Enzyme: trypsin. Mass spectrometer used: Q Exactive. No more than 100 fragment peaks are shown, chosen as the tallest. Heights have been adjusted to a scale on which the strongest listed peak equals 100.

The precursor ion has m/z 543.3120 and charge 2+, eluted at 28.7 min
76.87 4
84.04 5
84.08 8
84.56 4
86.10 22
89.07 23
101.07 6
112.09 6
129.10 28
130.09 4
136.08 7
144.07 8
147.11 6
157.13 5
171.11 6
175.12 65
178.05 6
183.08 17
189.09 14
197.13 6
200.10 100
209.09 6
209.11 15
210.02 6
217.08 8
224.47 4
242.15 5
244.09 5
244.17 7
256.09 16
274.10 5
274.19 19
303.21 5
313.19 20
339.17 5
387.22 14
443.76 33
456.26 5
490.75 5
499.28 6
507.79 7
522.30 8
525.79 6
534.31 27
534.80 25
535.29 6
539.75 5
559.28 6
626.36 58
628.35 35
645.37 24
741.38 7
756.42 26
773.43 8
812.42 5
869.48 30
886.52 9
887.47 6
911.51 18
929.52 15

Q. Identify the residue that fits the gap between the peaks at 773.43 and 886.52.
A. The step is 113.09; leucine or isoleucine (L/I) has residue mass 113.08 and matches it.

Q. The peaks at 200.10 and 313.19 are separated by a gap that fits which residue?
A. The spacing comes out at 113.09. That corresponds to leucine or isoleucine (L/I), residue mass 113.08.

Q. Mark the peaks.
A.
- y1, 175.12
- y6, 645.37
- y7, 773.43
- y7++, 387.22
- y8, 886.52
- y8++, 443.76
- y9++, 507.79
- b2, 200.10
- b3, 313.19
- b9, 911.51
- b9++, 456.26
- y6-NH3, 628.35
- y7-NH3, 756.42
- y9-NH3++, 499.28
- b2-NH3, 183.08
- prec-H2O++, 534.31
- prec-NH3++, 534.80
- AV internal, 171.11
- QL internal, 242.15
- immonium Q-NH3, 84.04
- immonium L/I, 86.10
- immonium Q, 101.07
- immonium R-NH3, 112.09

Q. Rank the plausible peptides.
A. {"AQLQGSAVRR": "strong"}

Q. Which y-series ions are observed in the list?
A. y1, y6, y7, y8 and y9.